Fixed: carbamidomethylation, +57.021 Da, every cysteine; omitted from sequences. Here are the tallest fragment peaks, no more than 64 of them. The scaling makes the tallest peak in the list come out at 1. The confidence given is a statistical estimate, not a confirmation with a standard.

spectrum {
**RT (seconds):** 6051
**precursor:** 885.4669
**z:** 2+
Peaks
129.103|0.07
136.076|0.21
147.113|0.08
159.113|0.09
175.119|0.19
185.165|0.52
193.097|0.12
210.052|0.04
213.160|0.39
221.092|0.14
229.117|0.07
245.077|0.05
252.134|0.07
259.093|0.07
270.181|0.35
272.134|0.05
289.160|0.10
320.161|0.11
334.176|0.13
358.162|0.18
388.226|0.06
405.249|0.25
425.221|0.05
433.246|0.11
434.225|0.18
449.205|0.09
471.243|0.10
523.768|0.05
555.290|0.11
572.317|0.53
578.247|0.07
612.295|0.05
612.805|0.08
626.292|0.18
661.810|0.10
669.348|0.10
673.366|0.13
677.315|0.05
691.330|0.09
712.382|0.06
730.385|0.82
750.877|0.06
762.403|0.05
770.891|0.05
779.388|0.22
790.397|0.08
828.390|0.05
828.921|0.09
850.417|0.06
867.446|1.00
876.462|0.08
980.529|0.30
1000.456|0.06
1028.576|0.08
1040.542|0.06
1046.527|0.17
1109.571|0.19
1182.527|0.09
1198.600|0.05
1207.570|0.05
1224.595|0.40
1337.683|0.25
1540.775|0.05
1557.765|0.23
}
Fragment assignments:
mz,ion
136.076,imm(Y)
175.119,y1
185.165,a2
193.097,int GY-CO
213.160,b2
221.092,int GY
229.117,int LD
245.077,int DE
270.181,b3
272.134,y2-NH3
289.160,y2
320.161,int VGY
334.176,int GYL
358.162,int LDE
388.226,y3
405.249,a4
425.221,y8-H2O++
433.246,b4
434.225,y8++
449.205,int GYLD
471.243,int LDEI
555.290,y10++
572.317,y5
612.805,y11++
669.348,y12++
673.366,y6
712.382,y7-H2O
730.385,y7
750.877,y13++
762.403,a7
779.388,y14++
790.397,b7
828.921,y15++
850.417,y8-NH3
867.446,y8
876.462,parent-H2O++
980.529,y9
1040.542,b9
1109.571,y10
1207.570,y11-NH3
1224.595,y11
1337.683,y12
1557.765,y14
Plausible peptides:
#1 LVGYLDEIHGTPSVNR: 99%
Modifications: none | Formula: C78H124N22O25 | Calculated monoisotopic mass: 1768.9108 Da | Error: +4.8 ppm | Backbone bonds with an ion: 14 of 15 | Source protein: Probable glycerol-3-phosphate dehydrogenase, mitochondrial (gpdh-3, P90795) | Residues: 702-717 | Taxon: Caenorhabditis elegans | Measured neutral mass: 1768.919 Da | Order not shown by the fragments: P12-S13

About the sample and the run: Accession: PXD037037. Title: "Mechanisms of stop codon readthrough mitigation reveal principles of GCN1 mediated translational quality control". Species listed for the study: Caenorhabditis elegans and Homo sapiens. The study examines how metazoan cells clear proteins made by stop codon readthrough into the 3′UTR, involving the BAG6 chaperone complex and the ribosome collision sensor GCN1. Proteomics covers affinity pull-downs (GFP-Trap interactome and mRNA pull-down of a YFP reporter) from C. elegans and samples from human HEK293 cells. Protease used: trypsin. Precursors were fragmented using HCD; instrument: Q Exactive HF.